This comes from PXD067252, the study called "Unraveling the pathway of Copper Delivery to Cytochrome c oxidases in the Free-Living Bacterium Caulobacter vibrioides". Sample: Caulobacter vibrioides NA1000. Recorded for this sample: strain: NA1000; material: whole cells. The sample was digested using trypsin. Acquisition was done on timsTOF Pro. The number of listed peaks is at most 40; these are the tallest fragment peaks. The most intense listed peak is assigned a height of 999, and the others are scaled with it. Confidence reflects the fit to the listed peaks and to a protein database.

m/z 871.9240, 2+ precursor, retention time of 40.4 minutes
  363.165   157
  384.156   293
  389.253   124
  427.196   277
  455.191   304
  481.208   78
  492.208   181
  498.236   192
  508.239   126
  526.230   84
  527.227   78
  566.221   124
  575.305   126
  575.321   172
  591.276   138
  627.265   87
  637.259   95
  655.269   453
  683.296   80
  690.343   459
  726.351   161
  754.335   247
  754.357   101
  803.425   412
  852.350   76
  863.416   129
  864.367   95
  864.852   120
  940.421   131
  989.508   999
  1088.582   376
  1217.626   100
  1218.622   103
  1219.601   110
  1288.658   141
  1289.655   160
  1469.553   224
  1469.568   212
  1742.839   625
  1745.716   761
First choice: YGYAAEVWIDGETLR (confidence 0.99)
PTMs: none; Molecular formula: C80H115N19O25; Theoretical neutral mass: 1741.8312 Da; Backbone bonds with an ion: 9 of 14; Protein: Conserved hypothetical membrane protein (CCNA_03742, A0A0H3CCC7); Protein positions: 115-129; Protein's organism: Caulobacter vibrioides; Neutral mass: 1741.833 Da
Annotated peaks:
m/z 989.508: y8
m/z 1742.839: prec
m/z 690.343: y6
m/z 655.269: b6
m/z 803.425: y7
m/z 1088.582: y9
m/z 455.191: b4
m/z 384.156: b3
m/z 427.196: a4
m/z 754.335: b7
m/z 498.236: a5
m/z 575.321: y5
m/z 726.351: a7
m/z 1289.655: y11 M+1
m/z 363.165: int GYAA
m/z 1288.658: y11
m/z 940.421: b8
m/z 863.416: prec-NH3++
m/z 389.253: y3
m/z 1218.622: y10 M+1
m/z 1217.626: y10
m/z 637.259: b6-H2O
m/z 526.230: b5